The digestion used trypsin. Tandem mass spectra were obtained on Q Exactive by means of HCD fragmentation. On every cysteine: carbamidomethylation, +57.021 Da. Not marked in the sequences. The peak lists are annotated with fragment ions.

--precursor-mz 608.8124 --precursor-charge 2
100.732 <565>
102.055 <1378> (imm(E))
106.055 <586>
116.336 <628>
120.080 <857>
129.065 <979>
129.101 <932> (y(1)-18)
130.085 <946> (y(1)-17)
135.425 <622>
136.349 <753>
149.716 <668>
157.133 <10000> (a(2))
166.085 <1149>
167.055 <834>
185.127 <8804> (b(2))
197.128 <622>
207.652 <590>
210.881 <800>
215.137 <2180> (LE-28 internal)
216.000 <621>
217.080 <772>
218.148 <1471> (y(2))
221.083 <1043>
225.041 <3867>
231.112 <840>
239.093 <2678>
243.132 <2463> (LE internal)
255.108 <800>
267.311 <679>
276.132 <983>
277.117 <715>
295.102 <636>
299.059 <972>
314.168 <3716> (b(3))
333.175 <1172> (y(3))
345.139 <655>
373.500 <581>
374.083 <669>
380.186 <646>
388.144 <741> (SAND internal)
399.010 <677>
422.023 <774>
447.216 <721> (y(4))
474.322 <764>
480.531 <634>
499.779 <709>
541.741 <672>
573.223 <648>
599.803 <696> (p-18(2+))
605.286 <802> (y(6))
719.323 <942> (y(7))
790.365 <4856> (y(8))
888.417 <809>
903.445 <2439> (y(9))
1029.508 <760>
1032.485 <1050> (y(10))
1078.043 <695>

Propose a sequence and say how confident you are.
ALEIANSANDAK - 0.99

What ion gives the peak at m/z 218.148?
The signal at m/z 218.148 corresponds to y(2), namely the last 2 residues (AK), charge 1+.